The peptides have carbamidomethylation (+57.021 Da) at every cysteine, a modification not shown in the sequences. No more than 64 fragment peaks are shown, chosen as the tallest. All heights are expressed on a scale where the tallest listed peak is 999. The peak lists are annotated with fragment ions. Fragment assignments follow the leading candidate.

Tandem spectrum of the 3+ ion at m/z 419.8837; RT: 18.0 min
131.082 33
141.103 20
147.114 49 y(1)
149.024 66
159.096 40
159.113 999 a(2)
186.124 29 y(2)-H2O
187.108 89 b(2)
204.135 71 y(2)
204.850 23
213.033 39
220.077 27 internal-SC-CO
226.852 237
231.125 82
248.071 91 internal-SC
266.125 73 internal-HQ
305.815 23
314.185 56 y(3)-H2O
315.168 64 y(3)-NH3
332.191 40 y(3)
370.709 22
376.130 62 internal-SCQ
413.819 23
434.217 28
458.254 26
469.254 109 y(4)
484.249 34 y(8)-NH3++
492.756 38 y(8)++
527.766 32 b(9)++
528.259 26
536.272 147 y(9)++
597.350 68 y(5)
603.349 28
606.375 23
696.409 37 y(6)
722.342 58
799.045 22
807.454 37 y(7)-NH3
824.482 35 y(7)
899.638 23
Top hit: SVSCQVKHQGK (prob. 99%)
Modified residues: only the fixed ones
Formula: C51H88N18O17S
Intensity explained: 72%
Bond coverage: 9 of 10
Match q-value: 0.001
Peptide ends: one end was not made by the enzyme
Residues the ladder does not order: S1-V2

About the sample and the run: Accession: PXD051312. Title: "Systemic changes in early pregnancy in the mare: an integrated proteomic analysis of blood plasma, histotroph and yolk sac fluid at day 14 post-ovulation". The sample was sourced from Equus caballus. Protease used: trypsin. Fragmentation by HCD.